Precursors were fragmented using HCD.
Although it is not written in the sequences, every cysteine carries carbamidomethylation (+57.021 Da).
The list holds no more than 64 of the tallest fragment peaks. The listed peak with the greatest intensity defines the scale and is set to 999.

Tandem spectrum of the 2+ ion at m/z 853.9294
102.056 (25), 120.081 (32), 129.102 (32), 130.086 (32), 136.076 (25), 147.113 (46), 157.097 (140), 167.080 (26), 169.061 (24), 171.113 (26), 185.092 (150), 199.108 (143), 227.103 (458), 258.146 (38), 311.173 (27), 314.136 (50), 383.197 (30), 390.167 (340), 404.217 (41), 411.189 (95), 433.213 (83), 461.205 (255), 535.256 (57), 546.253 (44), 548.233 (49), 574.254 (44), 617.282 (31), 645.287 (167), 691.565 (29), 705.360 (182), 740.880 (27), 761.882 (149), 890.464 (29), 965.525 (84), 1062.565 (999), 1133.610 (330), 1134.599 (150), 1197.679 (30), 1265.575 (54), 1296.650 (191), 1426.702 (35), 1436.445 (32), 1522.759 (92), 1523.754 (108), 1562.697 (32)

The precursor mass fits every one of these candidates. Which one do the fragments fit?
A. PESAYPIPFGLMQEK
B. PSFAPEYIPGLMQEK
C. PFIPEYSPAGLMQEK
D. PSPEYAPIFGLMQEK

D, which is PSPEYAPIFGLMQEK.

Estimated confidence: 0.99
Fragment annotation: 102.056 immonium E, 120.081 immonium F, 129.102 y1-H2O, 130.086 y1-NH3, 136.076 immonium Y, 147.113 y1, 157.097 a2, 167.080 b2-H2O, 171.113 GL internal, 185.092 b2, 199.108 PE-CO internal, 227.103 PE internal, 258.146 y2-H2O, 314.136 SPE internal, 390.167 PEY internal, 404.217 y3, 411.189 b4, 461.205 PEYA internal, 535.256 y4, 546.253 a5, 574.254 b5, 645.287 b6, 705.360 y6, 761.882 y13++, 965.525 y8, 1062.565 y9, 1133.610 y10, 1296.650 y11, 1522.759 y13, 1523.754 y13 isotope